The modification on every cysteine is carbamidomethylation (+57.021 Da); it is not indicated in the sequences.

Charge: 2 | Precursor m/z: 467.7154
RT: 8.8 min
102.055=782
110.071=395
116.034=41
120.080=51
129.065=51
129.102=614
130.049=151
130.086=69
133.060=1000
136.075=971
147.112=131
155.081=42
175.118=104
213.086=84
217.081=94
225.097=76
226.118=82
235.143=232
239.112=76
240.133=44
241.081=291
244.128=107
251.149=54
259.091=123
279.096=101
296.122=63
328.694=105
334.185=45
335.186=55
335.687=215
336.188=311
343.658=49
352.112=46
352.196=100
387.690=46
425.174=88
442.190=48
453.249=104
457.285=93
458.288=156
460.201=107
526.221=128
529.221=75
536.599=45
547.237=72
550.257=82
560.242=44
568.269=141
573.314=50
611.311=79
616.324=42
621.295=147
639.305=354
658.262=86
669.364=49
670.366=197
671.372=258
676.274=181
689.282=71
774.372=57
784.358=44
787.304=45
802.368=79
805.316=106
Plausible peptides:
1. ITHSEAYN (0.95)
Modifications: none
Formula: C40H59N11O15
Calculated mass: 933.4192 Da
Mass error: -3.2 ppm
Intensity explained: 46%
Bonds covered: 4 of 7
From protein: Tumor protein D54-like isoform X1 (LOC116290092, A0A6P8H936)
Location: 115-122
Measured neutral mass: 933.416 Da
Cleavage: one end was not made by the enzyme
Order not fixed by the main ion series: I1-H3, S4-E5
Ion assignments: E immonium 102.055, H immonium 110.071, y1-NH3 116.034, y1 133.060, Y immonium 136.075, y2-NH3 279.096, y2 296.122, b3-H2O 334.185, b3 352.196, int. HSEA 425.174, b5-H2O 550.257, b5 568.269, a6 611.311, b6-H2O 621.295, b6 639.305, a7 774.372, b7-H2O 784.358, b7 802.368

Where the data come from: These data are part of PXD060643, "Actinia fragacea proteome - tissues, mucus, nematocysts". Sample origin: Actinia fragacea. Sample details: extract: SDT buffer protein extract, trypsin digest. Proteolysis was carried out with trypsin. Fragmentation was carried out by HCD, with Q Exactive HF as the instrument.